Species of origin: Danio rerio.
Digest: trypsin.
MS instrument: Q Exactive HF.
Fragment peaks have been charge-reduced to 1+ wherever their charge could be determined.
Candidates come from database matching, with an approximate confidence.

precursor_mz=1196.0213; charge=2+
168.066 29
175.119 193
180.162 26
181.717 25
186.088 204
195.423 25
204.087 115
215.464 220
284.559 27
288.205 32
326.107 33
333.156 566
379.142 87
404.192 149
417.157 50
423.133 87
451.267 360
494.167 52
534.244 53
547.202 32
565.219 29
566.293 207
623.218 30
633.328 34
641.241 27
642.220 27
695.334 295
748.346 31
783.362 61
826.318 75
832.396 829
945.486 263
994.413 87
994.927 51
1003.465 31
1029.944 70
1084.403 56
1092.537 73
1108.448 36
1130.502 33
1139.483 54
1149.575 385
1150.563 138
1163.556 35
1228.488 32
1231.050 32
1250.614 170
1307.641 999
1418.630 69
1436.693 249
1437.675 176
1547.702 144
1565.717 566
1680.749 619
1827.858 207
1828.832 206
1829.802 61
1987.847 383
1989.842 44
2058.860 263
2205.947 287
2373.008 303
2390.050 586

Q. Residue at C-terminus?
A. Arginine, i.e. R.

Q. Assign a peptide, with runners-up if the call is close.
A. NAFAC[+57.0215]FDEEGTGFIHEDYLR (prob. 0.99)

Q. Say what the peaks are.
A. y1 (175.12) | y2 (288.21) | y3 (451.27) | y4 (566.29) | y5 (695.33) | y6 (832.40) | y7 (945.49) | y8 (1092.54) | y9 (1149.58) | y10 (1250.61) | y11 (1307.64) | y12 (1436.69) | y13 (1565.72) | y13++ (783.36) | y14 (1680.75) | y16 (1987.85) | y16++ (994.41) | y17 (2058.86) | y17++ (1029.94) | y18 (2205.95) | b2 (186.09) | b3 (333.16) | b4 (404.19) | b7 (826.32) | b9 (1084.40) | y13-H2O (1547.70) | y19-NH3++ (1130.50) | b5-NH3 (547.20) | internal FAC[+57.0215] (379.14) | internal C[+57.0215]FD (423.13) | internal AC[+57.0215]FD (494.17)

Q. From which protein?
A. Myosin, light chain 12, genome duplicate 1 (myl12.1, Q6PHJ8), residues 105 to 124.

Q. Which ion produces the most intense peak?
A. The m/z 1307.641 peak is y11, meaning the last 11 residues (GTGFIHEDYLR), charge 1+.